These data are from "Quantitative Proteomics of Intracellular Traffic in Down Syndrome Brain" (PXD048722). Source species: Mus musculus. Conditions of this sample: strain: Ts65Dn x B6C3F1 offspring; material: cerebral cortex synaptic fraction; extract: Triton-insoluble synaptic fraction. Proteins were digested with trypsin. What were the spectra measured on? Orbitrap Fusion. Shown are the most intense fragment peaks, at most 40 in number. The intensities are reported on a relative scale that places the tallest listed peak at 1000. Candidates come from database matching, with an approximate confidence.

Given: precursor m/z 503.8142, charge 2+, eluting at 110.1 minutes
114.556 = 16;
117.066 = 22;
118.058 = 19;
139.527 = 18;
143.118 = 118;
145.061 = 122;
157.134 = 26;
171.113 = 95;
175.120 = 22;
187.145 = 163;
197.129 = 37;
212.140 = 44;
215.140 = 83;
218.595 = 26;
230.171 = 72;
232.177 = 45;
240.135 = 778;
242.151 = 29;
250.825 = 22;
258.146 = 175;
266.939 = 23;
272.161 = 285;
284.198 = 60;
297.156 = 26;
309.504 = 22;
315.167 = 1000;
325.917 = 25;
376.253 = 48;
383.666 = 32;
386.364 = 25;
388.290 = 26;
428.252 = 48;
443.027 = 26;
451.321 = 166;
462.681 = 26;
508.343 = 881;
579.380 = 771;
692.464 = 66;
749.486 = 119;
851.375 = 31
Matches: {"VAGSLQK(+304.21)": "more likely than not, 70%", "VASGLQK(+304.21)": "less likely, 15%"}
Precursor neutral mass: 1005.614 Da
Peak assignments for the leading candidate: y1 at 451.321; y2 at 579.380; y3 at 692.464; b2 at 171.113; b4 at 315.167; b5 at 428.252; b4-H2O at 297.156; a2 at 143.118; int(GS-CO) at 117.066; int(GS) at 145.061; int(GSL-H2O) at 240.135; int(LQ) at 242.151; int(GSL) at 258.146